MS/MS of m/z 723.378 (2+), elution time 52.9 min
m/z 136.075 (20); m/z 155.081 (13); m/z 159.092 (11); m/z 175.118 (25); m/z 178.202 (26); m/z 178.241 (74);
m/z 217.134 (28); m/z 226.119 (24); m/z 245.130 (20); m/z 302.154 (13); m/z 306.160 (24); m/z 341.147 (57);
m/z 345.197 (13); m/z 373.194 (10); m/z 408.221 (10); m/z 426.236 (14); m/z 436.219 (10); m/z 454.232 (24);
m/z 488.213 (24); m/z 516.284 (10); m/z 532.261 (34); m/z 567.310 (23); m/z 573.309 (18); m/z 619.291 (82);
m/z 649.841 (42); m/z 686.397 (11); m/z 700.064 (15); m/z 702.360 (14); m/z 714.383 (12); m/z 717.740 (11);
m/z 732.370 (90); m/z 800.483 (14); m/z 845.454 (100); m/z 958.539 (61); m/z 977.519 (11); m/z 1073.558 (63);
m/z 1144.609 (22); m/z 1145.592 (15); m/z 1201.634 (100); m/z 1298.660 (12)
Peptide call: FPGADILLSPEMR
Conf.: firm, 99%
PTMs: none | Elemental formula: C65H104N16O19S | Calculated mass: 1444.7384 Da | Cleavages seen: 11 of 12 | Protein match: Uncharacterized protein (I4F81_009660, A0ACC3CA78) | Protein positions: 954-966 | Neutral mass: 1444.741 Da | Residues the ladder does not order: P10-E11
Labelled peaks:
int. PG 155.081
y1 175.118
a2 217.134
int. PGA 226.119
b2 245.130
b3 302.154
y2 306.160
int. PGAD 341.147
b4 373.194
int. PGADI 454.232
b5 488.213
y4 532.261
y5 619.291
y12^2 649.841
b7 714.383
y6 732.370
y7 845.454
y8 958.539
y9 1073.558
y10 1144.609
y11 1201.634
y12 1298.660

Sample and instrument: Origin (species): Pyropia haitanensis. Sample conditions: material: thalli; treatment: desiccation to 5% relative water content. The sample was digested using trypsin. Peptides were fragmented with HCD and the spectra were recorded on Orbitrap Fusion Lumos.